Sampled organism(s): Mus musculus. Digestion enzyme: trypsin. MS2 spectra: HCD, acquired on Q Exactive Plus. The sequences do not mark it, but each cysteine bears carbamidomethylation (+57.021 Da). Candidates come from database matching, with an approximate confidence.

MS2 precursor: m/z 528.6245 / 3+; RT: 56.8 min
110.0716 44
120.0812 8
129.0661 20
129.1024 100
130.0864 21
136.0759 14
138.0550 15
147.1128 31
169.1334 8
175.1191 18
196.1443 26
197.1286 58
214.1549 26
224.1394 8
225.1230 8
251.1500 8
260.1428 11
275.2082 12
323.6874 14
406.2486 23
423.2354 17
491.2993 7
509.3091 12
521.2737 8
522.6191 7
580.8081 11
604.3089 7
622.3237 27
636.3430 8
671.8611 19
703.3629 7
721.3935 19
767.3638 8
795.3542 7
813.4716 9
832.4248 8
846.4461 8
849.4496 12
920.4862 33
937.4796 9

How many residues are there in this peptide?
14 residues.

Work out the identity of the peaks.
110.0716: immonium H, 129.1024: y1-H2O, 130.0864: y1-NH3, 147.1128: y1, 214.1549: a2, 224.1394: b2-H2O, 225.1230: b2-NH3, 251.1500: internal LH, 260.1428: internal MK, 275.2082: y2, 323.6874: b6-H2O 2+, 406.2486: y3, 423.2354: b8-H2O 2+, 509.3091: b5-H2O, 521.2737: y4, 522.6191: p-H2O 3+, 580.8081: b11-H2O 2+, 604.3089: y5-H2O, 622.3237: y5, 636.3430: y11 2+, 671.8611: y12 2+, 721.3935: y6, 832.4248: y7-NH3, 846.4461: b8-NH3, 849.4496: y7, 920.4862: y8

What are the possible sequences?
QIATLHAQVTDMKK (prob. 99%)

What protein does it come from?
Myosin-9 (Myh9, Q8VDD5), residues 1358 to 1371.

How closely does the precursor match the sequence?
Compared with the calculated m/z (528.6240), the error amounts to +1.0 ppm.

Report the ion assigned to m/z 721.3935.
You are looking at y6 at m/z 721.3935, which corresponds to the last 6 residues (VTDMKK), charge 1+.